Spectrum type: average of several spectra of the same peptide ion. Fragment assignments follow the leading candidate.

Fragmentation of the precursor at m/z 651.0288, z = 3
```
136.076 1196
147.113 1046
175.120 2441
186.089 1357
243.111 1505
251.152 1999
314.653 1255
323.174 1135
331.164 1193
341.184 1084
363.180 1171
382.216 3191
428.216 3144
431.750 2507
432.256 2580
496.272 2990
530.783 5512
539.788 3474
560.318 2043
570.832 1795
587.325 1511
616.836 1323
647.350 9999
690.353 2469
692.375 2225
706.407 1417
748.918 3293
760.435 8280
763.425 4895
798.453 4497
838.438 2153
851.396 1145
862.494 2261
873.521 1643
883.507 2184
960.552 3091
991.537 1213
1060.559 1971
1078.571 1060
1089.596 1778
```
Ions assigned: y1 +R = 175.120 | y4 +SAV = 432.256 | y5 +Q = 560.318 | y6 +S = 647.350 | y7 +L = 760.435 | y8 +L = 873.521 | y9 +S = 960.552 | y10 +E = 1089.596 | b6 = 706.407 | b7 +G = 763.425 | b7++ = 382.216 | b8 +V = 862.494 | b8++ = 431.750 | b9 +E = 991.537 | b9++ = 496.272 | b10 +S = 1078.571 | b10++ = 539.788 | b10-H2O = 1060.559 | b10-H2O++ = 530.783 | b11-H2O++ = 587.325
Sequence: HRVEALGVESLLSQSAVR
Confidence in the match: 0.99
PTMs: none
Theoretical neutral mass: 1950.0647 Da
Matched intensity: 63%
Bonds covered: 10 of 17
Order not shown by the fragments: H1-L6, S15-V17

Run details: Source species: Escherichia coli. Note that fragmentation was by HCD.